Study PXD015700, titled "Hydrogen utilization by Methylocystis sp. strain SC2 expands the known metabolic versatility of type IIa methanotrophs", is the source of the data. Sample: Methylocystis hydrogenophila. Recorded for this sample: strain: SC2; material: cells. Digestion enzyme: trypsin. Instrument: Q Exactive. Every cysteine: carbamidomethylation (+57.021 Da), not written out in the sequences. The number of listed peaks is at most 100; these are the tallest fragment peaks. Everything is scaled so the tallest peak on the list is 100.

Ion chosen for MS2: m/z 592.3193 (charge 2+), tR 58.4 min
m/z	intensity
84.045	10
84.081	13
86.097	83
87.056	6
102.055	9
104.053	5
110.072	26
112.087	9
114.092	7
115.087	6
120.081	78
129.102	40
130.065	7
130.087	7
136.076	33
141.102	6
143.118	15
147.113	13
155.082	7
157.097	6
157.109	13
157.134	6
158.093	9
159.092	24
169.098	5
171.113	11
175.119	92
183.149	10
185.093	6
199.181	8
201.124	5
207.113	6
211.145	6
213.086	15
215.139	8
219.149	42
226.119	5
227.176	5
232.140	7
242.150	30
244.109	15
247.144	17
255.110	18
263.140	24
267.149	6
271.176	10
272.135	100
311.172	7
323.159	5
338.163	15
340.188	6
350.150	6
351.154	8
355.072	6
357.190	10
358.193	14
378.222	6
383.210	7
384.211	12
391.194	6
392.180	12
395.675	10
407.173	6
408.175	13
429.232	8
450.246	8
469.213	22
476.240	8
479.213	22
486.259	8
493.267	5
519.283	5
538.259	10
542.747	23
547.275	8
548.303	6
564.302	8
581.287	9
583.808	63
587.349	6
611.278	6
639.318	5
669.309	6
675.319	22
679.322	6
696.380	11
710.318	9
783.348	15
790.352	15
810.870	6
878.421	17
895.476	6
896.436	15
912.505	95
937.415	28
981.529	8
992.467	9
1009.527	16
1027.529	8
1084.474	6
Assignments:
- y(1) +R, 175.119
- y(7), 912.505
- y(8) +D, 1027.529
- b(2) +RD, 272.135
- b(5) +PWN, 669.309
- b(6) +N, 783.348
- b(6)^2, 392.180
- b(7) +I, 896.436
- b(8) +L, 1009.527
- y(1)-H2O, 157.109
- y(1)-NH3, 158.093
- y(2)-NH3, 271.176
- y(7)-NH3, 895.476
- b(2)-NH3, 255.110
- b(7)-H2O, 878.421
- a(8), 981.529
- p-NH3^2, 583.808
- imm(L/I), 86.097
- imm(N), 87.056
- imm(R-NH3), 112.087
- imm(W), 159.092
Proposed sequence: RDPWNNILR - 99%
Monoisotopic mass: 1182.6258 Da; Precursor mass error: -1.5 ppm; Share of listed intensity explained: 40%; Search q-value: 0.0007; Observed mass: 1182.624 Da; Order not fixed by the main ion series: P3-N5
Likely co-fragmented peptide: VFFDHFTDR, charge 2, m/z 592.28; its peaks: b(2) 247.144, y(3) 391.194, y(4) 538.259, y(5) 675.319, y(6) 790.352, y(7) 937.415